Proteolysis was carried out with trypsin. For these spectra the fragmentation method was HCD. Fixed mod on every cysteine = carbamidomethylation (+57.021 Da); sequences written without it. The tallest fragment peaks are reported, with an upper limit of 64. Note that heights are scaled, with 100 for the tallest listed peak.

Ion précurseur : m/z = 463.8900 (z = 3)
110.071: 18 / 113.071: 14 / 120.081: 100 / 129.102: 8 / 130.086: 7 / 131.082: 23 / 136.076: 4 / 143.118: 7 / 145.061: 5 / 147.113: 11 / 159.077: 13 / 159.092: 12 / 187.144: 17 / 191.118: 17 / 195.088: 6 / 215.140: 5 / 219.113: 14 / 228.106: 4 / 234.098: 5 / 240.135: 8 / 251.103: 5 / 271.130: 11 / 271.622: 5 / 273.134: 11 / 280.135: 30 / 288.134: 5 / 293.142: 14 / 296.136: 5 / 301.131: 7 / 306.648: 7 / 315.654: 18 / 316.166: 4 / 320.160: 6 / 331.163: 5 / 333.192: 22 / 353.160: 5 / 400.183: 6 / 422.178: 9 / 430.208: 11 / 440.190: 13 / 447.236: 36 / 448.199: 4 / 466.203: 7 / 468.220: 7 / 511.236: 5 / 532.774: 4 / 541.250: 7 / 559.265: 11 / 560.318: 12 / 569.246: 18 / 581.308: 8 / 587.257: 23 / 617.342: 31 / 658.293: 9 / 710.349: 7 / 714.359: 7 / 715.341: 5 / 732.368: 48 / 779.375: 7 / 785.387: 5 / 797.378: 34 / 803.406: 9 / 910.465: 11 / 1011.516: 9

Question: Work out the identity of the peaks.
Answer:
110.071 imm. H
120.081 imm. F
129.102 y(1)-18
130.086 y(1)-17
131.082 a(2)
145.061 int. GS
147.113 y(1)
159.077 b(2)
159.092 imm. W
191.118 int. FA-28
195.088 int. HG
219.113 int. FA
273.134 int. NW-28
296.136 b(3)
301.131 int. NW
316.166 y(2)-17
333.192 y(2)
353.160 b(4)
400.183 int. N(+0.98)GIN
422.178 b(5)-18
430.208 y(3)-17
440.190 b(5)
447.236 y(3)
559.265 a(6)
560.318 y(4)
569.246 b(6)-18
587.257 b(6)
617.342 y(5)
658.293 b(7)
715.341 y(6)-17
732.368 y(6)
803.406 y(7)

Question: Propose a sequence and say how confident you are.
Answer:
#1 GTHGSFAN(+0.98)GINWK 0.99

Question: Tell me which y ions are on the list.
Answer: y1, y2, y3, y4, y5, y6 and y7.

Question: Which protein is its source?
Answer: Ficolin-2 (FCN2, Q15485), residues 282 to 294.

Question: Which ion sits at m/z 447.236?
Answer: The identity of the m/z 447.236 peak is y(3): the last 3 residues (NWK), charge 1+.